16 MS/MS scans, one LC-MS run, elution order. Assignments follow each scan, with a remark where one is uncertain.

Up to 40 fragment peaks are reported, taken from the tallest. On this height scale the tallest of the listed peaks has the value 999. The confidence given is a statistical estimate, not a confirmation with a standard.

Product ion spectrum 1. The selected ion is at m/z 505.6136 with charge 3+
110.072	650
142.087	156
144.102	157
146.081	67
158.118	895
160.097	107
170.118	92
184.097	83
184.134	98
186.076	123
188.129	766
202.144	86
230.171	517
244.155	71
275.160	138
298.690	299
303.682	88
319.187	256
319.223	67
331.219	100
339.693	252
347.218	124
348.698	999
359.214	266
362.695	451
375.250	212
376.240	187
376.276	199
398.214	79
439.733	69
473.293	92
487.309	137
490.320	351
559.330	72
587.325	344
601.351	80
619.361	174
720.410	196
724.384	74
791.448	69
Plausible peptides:
* (tmt)-EK(succ)HATENK(tmt) (confidence 0.90)
Monoisotopic mass: 1513.8142 Da; Cleavages seen: 7 of 7
Peaks accounted for: y1 = 376.276; y2 = 490.320; y3 = 619.361; y4 = 720.410; y5 = 791.448; b1 = 359.214; b2 = 587.325; b3 = 724.384; b3²⁺ = 362.695; b4²⁺ = 398.214; y2-NH3 = 473.293; y3-H2O = 601.351; b5-H2O²⁺ = 439.733; a1 = 331.219; a2 = 559.330; imm H = 110.072; whole tag = 230.171

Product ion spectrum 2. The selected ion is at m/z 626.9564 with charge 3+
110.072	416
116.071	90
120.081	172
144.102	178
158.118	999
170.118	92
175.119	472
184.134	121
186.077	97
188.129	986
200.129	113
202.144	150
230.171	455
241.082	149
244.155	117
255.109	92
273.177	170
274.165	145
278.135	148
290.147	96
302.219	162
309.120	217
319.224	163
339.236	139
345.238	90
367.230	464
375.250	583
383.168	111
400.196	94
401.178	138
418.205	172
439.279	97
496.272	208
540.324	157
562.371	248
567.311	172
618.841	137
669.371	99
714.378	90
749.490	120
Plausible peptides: unknown

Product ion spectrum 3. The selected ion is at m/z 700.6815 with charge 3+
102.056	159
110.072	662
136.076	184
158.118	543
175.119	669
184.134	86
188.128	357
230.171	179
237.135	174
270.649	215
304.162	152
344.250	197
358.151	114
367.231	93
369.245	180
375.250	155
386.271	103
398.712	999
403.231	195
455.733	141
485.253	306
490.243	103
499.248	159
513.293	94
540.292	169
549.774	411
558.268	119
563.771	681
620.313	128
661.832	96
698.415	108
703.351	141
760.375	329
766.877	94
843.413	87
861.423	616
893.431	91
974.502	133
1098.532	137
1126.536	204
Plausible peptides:
* (tmt)-RPTD(-h2o)DGGSEITGYHVER (confidence 0.40)
* (tmt)-RPTDD(-h2o)GGSEITGYHVER (confidence 0.40)
* (tmt)-RPT(-h2o)DDGGSEITGYHVER (confidence 0.05)
The site of the modification is ambiguous.
Source protein: Titin (Ttn, A2ASS6); Species: Mus musculus
Peaks accounted for, assuming the first: y1 = 175.119; y2 = 304.162; y3 = 403.231; y4 = 540.292; y4²⁺ = 270.649; y5 = 703.351; y6 = 760.375; y7 = 861.423; y8 = 974.502; b1 = 386.271; b5²⁺ = 398.712; b7²⁺ = 455.733; b8²⁺ = 499.248; b9 = 1126.536; b9²⁺ = 563.771; b10²⁺ = 620.313; y7-H2O = 843.413; b7-NH3 = 893.431; b8-H2O²⁺ = 490.243; b11-H2O²⁺ = 661.832; int(HV) = 237.135; int(GYH) = 358.151; imm E = 102.056; imm H = 110.072; imm Y = 136.076; whole tag = 230.171

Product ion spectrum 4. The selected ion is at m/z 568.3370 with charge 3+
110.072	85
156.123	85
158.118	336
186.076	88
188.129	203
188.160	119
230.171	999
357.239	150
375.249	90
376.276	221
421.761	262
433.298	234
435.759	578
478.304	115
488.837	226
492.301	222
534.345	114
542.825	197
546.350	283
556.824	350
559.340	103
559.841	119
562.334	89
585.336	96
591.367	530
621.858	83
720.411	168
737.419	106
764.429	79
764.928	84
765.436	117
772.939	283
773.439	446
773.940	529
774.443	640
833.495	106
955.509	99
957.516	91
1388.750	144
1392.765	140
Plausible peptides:
* (tmt)-D(-h2o)GK(tmt)ELEGTGK(tmt) (confidence 0.80)
* (tmt)-DGK(tmt)E(-h2o)LEGTGK(tmt) (confidence 0.05)
The site of the modification is ambiguous.
Source protein: Titin (Ttn, A2ASS6); Species: Mus musculus
Peaks accounted for, assuming the first: y1 = 376.276; y2 = 433.298; y3 = 534.345; y4 = 591.367; y5 = 720.411; y6 = 833.495; b4²⁺ = 435.759; b5²⁺ = 492.301; b6²⁺ = 556.824; b7²⁺ = 585.336; parent-H2O³⁺ = 562.334; whole tag = 230.171

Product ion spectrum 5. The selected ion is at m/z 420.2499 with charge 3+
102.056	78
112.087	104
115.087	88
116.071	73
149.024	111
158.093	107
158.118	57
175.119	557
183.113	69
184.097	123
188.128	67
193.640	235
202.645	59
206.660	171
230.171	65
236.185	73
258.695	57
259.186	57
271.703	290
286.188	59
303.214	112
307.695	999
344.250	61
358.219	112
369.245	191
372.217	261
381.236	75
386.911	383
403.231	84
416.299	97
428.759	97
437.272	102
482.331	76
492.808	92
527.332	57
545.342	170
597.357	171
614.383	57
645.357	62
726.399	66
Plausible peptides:
* (tmt)-RLDELK(succ)R (confidence 0.80)
* anything else (confidence 0.20)
Peaks accounted for: y1 = 175.119; y2 = 403.231; y4 = 645.357; b1²⁺ = 193.640; b3 = 614.383; b3²⁺ = 307.695; b4²⁺ = 372.217; b5²⁺ = 428.759; y1-NH3 = 158.093; b2-NH3 = 482.331; b3-NH3 = 597.357; b4-NH3 = 726.399; imm E = 102.056; imm R-NH3 = 112.087; whole tag = 230.171

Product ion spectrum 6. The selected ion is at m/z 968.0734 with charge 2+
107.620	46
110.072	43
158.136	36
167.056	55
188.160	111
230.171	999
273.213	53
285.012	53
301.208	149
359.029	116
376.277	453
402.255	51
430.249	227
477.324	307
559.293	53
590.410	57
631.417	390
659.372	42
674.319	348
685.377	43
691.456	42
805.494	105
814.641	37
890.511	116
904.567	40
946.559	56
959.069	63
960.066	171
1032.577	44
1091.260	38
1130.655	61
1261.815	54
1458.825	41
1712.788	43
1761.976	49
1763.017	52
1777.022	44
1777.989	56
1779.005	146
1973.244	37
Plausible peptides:
* (tmt)-AEEDK(tmt)VNTLTK(tmt) (confidence 0.99)
Monoisotopic mass: 1934.1293 Da; Cleavages seen: 10 of 10
Peaks accounted for: y1 = 376.277; y2 = 477.324; y3 = 590.410; y4 = 691.456; y5 = 805.494; y6 = 904.567; y7 = 1261.815; y7²⁺ = 631.417; b1 = 301.208; b2 = 430.249; b3 = 559.293; b4 = 674.319; b6 = 1130.655; b9 = 1458.825; a1 = 273.213; a2 = 402.255; parent-H2O²⁺ = 959.069; whole tag = 230.171

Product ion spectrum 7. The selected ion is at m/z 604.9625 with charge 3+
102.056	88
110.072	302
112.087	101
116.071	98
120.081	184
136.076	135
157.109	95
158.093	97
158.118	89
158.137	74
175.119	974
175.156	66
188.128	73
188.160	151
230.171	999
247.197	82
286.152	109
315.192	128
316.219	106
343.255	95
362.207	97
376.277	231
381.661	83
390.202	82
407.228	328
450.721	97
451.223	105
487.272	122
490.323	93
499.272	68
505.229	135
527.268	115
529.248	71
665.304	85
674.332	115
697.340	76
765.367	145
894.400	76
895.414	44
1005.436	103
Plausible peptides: unidentified

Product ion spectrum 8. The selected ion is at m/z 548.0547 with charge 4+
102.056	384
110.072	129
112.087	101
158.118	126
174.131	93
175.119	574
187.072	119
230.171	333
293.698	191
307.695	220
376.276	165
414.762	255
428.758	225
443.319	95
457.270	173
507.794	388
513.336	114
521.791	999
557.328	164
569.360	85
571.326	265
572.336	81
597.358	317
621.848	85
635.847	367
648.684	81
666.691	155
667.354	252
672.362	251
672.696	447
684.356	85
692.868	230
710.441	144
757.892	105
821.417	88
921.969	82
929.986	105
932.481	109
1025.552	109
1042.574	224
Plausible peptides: none found

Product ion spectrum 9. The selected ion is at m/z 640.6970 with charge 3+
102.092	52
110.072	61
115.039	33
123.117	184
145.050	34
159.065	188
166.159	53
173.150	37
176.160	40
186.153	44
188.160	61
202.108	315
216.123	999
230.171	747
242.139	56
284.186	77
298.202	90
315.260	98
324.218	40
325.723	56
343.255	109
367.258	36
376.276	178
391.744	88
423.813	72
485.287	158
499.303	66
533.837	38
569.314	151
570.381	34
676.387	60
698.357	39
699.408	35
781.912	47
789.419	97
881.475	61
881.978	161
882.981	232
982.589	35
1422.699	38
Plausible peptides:
* (tmt)-LED(-h2o)EC(cam)SELK(tmt)K(tmt) (confidence 0.85)
* (tmt)-LE(-h2o)DEC(cam)SELK(tmt)K(tmt) (confidence 0.05)
The site of the modification is ambiguous.
Monoisotopic mass: 1919.0642 Da; Cleavages seen: 5 of 9
Peaks accounted for, assuming the first: y1 = 376.276; y3²⁺ = 423.813; y7²⁺ = 676.387; y9²⁺ = 789.419; b1 = 343.255; b3 = 569.314; b4 = 698.357; a1 = 315.260; whole tag = 230.171

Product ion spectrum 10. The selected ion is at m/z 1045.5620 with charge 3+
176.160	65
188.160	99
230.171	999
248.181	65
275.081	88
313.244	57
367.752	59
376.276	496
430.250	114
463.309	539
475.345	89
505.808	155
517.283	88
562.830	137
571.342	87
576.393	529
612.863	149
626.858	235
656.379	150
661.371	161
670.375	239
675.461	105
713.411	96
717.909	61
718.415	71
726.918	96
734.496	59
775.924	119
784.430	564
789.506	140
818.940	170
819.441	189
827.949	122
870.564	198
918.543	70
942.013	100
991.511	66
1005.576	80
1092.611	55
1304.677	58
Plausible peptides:
* (tmt)-FK(tmt)FENQSLDSINC(cam)SSENVLSK(tmt) at M+1 (confidence 0.95)
Monoisotopic mass: 3132.6370 Da; Cleavages seen: 16 of 20; Source protein: Xin actin-binding repeat-containing protein 2 (Xirp2, Q4U4S6); Species: Mus musculus
Peaks accounted for: y1 = 376.276; y2 = 463.309; y3 = 576.393; y4 = 675.461; y5 = 789.506; y6 = 918.543; y7 = 1005.576; y8 = 1092.611; b2 = 734.496; b2²⁺ = 367.752; b4²⁺ = 505.808; b5²⁺ = 562.830; b6²⁺ = 626.858; b7²⁺ = 670.375; b8²⁺ = 726.918; b9²⁺ = 784.430; b10²⁺ = 827.949; b7-H2O²⁺ = 661.371; b8-H2O²⁺ = 717.909; b9-NH3²⁺ = 775.924; b10-H2O²⁺ = 818.940; int(NC(cam)) = 275.081; whole tag = 230.171; b8-H2O²⁺ iso1 = 718.415; b10-H2O²⁺ iso1 = 819.441

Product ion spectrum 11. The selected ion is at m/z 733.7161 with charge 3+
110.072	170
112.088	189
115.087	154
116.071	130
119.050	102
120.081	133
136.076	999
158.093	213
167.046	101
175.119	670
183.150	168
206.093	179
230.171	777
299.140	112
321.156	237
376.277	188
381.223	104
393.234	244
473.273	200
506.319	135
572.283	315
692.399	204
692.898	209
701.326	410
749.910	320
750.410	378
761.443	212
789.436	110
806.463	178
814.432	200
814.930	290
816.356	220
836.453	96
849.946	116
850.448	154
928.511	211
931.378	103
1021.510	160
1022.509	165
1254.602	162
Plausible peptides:
* (tmt)-YLD(-h2o)SVRPLLDDEAYYR (confidence 0.70)
* (tmt)-YLDS(-h2o)VRPLLDDEAYYR (confidence 0.15)
* anything else (confidence 0.15)
The site of the modification is ambiguous.
Source protein: Carnitine O-palmitoyltransferase 1, muscle isoform (Cpt1b, Q924X2); Species: Mus musculus
Peaks accounted for, assuming the first: y1 = 175.119; y4 = 572.283; y5 = 701.326; y6 = 816.356; y7 = 931.378; y10 = 1254.602; b1 = 393.234; b2 = 506.319; b5 = 789.436; b6²⁺ = 473.273; b10²⁺ = 692.399; b11²⁺ = 749.910; b12²⁺ = 814.432; b13²⁺ = 849.946; y1-NH3 = 158.093; y2-NH3 = 321.156; b6-NH3 = 928.511; a5 = 761.443; imm R-NH3 = 112.088; imm Y = 136.076; whole tag = 230.171; b10²⁺ iso1 = 692.898; b11²⁺ iso1 = 750.410; b12²⁺ iso1 = 814.930; b13²⁺ iso1 = 850.448

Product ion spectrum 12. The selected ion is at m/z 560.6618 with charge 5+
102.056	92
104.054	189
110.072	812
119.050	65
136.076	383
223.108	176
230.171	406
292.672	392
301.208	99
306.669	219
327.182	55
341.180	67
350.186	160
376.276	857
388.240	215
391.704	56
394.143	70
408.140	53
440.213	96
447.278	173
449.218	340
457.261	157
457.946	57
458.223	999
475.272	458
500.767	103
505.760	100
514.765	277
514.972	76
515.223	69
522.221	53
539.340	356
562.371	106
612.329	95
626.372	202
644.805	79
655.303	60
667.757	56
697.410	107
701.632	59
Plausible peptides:
* (tmt)-ASSHSTDLMEAMAMGSVEASYK(tmt), carrying a calcium ion in place of two protons (+37.947 Da) at an undetermined site (confidence 0.90)
Source protein: Isoform M1 of Pyruvate kinase PKM (Pkm, P52480-2); Species: Mus musculus
Peaks accounted for: y1 = 376.276; y2 = 539.340; y3 = 626.372; y4 = 697.410; y10²⁺ = 655.303; b1 = 301.208; b2 = 388.240; b3 = 475.272; b4 = 612.329; b4²⁺ = 306.669; b5²⁺ = 350.186; b7²⁺ = 458.223; b8²⁺ = 514.765; b10²⁺ = 644.805; b3-H2O = 457.261; b5-H2O²⁺ = 341.180; b6-H2O²⁺ = 391.704; b7-H2O²⁺ = 449.218; b8-H2O²⁺ = 505.760; a3 = 447.278; imm E = 102.056; imm M = 104.054; imm H = 110.072; imm Y = 136.076; whole tag = 230.171

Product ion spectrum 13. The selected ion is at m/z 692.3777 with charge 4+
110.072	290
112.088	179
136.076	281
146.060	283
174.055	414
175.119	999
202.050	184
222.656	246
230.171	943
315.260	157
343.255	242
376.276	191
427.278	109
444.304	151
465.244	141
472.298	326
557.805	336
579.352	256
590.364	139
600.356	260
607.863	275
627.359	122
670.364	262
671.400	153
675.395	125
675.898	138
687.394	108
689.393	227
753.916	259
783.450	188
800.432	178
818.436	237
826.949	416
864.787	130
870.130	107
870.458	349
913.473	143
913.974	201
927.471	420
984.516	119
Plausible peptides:
* (tmt)-LEQAEK(tmt)GYEEW(diox)LLNEIRR (confidence 0.85)
* anything else (confidence 0.15)
Monoisotopic mass: 2765.4754 Da; Cleavages seen: 14 of 17
Peaks accounted for: y1 = 175.119; y3 = 444.304; y3²⁺ = 222.656; y5 = 687.394; b1 = 343.255; b2 = 472.298; b3 = 600.356; b4 = 671.400; b5 = 800.432; b6²⁺ = 579.352; b7²⁺ = 607.863; b8²⁺ = 689.393; b9²⁺ = 753.916; b10²⁺ = 818.436; b11²⁺ = 927.471; y3-NH3 = 427.278; y5-NH3 = 670.364; y6-NH3 = 783.450; y8-NH3²⁺ = 557.805; a1 = 315.260; imm R-NH3 = 112.088; imm Y = 136.076; whole tag = 230.171

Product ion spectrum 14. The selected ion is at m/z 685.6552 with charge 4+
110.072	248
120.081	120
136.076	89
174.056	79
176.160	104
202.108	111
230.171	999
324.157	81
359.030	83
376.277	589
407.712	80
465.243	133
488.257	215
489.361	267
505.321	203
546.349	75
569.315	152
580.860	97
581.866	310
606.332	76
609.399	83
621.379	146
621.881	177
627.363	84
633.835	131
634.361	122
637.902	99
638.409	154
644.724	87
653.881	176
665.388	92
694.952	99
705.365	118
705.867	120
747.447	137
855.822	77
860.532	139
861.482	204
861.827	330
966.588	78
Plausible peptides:
* (tmt)-E(me)DK(tmt)YEEE(me)IK(tmt)LLEEK(tmt) (confidence 0.60)
* (tmt)-ED(me)K(tmt)YEEE(me)IK(tmt)LLEEK(tmt) (confidence 0.15)
* (tmt)-E(me)DK(tmt)YEE(me)EIK(tmt)LLEEK(tmt) (confidence 0.05)
* anything else (confidence 0.20)
The site of the modification is ambiguous.
Source protein: Tropomyosin beta chain (Tpm2, P58774); Species: Mus musculus
Peaks accounted for, assuming the first: y1 = 376.277; y2 = 505.321; y3 = 634.361; y4 = 747.447; y5 = 860.532; y6²⁺ = 609.399; b2 = 488.257; b5²⁺ = 569.315; b6²⁺ = 633.835; b7²⁺ = 705.365; b9³⁺ = 627.363; imm Y = 136.076; whole tag = 230.171; b7²⁺ iso1 = 705.867

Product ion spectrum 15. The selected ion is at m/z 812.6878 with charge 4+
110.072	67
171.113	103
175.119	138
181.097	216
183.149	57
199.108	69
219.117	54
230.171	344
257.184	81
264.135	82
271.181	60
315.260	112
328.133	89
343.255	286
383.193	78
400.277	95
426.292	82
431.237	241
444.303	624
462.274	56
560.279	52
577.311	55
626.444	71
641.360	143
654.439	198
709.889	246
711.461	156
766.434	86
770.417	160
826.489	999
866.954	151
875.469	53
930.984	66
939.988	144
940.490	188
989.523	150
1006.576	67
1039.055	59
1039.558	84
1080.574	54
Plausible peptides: not identified

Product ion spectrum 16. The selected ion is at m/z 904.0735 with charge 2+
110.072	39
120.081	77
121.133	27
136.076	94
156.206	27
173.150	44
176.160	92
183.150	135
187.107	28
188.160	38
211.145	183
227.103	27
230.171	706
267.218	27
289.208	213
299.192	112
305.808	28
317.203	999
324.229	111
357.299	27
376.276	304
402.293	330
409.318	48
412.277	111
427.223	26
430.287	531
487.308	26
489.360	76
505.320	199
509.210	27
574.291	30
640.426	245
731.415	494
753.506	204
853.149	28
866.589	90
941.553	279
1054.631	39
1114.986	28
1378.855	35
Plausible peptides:
* (tmt)-SIPLLLPLPEEK(tmt) (confidence 0.99)
Monoisotopic mass: 1806.1272 Da; Cleavages seen: 8 of 11; Source protein: Titin (Ttn, A2ASS6); Species: Mus musculus
Peaks accounted for: y1 = 376.276; y2 = 505.320; y4 = 731.415; y6 = 941.553; y7 = 1054.631; b1 = 317.203; b2 = 430.287; b4 = 640.426; b5 = 753.506; b6 = 866.589; y2-H2O = 487.308; b2-H2O = 412.277; a1 = 289.208; a2 = 402.293; int(IP-CO) = 183.150; int(IP) = 211.145; int(PE) = 227.103; int(IPL) = 324.229; whole tag = 230.171

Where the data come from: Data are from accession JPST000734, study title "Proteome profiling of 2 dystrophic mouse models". The sample was prepared from Mus musculus. Recorded for this sample: strain: C57BL/6 background; material: tibialis anterior muscle; health: mixed: healthy and Duchenne muscular dystrophy models; time: 80 weeks of age; multiplexed genotypes: wild type, mdx, mdx52 (3 mice each); fraction: IEF fraction 61. The sample was digested using trypsin. Instrument: Q Exactive (fragmentation by HCD).